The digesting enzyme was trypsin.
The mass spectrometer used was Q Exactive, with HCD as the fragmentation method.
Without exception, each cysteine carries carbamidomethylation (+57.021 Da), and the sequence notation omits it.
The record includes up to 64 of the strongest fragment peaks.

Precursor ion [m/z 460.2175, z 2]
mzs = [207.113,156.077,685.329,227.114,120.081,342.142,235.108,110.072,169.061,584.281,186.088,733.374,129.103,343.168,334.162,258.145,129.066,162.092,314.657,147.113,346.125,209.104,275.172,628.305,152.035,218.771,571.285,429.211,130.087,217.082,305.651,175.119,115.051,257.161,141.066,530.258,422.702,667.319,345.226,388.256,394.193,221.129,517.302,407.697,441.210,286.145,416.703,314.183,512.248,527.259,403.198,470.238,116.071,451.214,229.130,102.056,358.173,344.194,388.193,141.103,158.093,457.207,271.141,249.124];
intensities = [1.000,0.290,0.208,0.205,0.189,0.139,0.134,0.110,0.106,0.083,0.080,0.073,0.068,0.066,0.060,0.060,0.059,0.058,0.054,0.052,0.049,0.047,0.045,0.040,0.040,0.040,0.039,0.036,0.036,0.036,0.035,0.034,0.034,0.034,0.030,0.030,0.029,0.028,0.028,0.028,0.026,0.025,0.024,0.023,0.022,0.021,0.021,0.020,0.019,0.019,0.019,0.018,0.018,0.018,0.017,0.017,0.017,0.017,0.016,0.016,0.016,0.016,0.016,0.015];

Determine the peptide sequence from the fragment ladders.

The precursor ion (m/z 460.2175, charge 2+) has a neutral mass of 918.420 Da.

y ladder (C-terminus first), start = water + proton (19.018):
y1 156.077: +137.059 = H
y2 227.114: +71.037 = A
y3 342.142: +115.028 = D
y? 584.281: +242.139 = a gap that fits E + L/I, or K + N (order open)
y? 685.329: +101.048 = T
Remaining mass between the last y ion and MH+: 234.10 = a gap that fits A + Y, or F + S, or H + P (order open)

Reading, N- to C-terminus: <234.10>T<242.139>DAH (unresolved stretches are given as masses).

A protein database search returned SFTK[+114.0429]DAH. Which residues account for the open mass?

Gap 234.10 -> SF (234.100)
Gap 242.139 -> K[+114.0429] (242.138)
Total: 918.420 Da calculated, 918.420 Da from the precursor.

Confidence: 99%
Marked peaks: {"207.113": "a2", "156.077": "y1", "685.329": "y5", "227.114": "y2", "120.081": "imm. F", "342.142": "y3", "235.108": "b2", "110.072": "imm. H", "584.281": "y4", "343.168": "y5^2", "334.162": "y5-H2O^2", "209.104": "y2-H2O", "429.211": "int(K[+114.0429]DA)", "530.258": "int(TK[+114.0429]DA)", "667.319": "y5-H2O", "221.129": "int(FT-CO)", "407.697": "y6-H2O^2", "416.703": "y6^2", "451.214": "p-H2O^2", "358.173": "int(K[+114.0429]D)", "344.194": "int(TK[+114.0429])", "249.124": "int(FT)"}